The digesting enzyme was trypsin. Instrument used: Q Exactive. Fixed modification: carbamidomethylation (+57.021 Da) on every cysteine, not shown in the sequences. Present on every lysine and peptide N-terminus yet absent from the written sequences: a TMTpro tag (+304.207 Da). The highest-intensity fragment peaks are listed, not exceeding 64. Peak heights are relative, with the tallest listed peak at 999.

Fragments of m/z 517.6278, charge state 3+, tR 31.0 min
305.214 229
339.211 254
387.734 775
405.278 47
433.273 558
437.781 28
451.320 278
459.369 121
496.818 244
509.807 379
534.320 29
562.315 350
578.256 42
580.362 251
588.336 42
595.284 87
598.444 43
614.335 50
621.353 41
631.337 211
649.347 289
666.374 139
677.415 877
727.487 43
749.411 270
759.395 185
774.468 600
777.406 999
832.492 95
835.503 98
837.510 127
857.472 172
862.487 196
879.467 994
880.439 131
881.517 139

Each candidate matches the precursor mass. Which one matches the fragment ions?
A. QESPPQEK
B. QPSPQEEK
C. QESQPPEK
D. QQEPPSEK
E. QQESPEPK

Candidate C. b and y ions matched in the spectrum: 5 for A, 3 for B, 10 for C, 3 for D and 7 for E.

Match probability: 99%
Marked peaks: 777.406: b4; 677.415: y3; 387.734: y4++; 774.468: y4; 433.273: b1; 562.315: b2; 649.347: b3; 451.320: y1; 749.411: a4; 339.211: y3++; 580.362: y2; 305.214: cleaved tag; 631.337: b3-H2O; 759.395: b4-H2O; 405.278: a1; 621.353: a3; 534.320: a2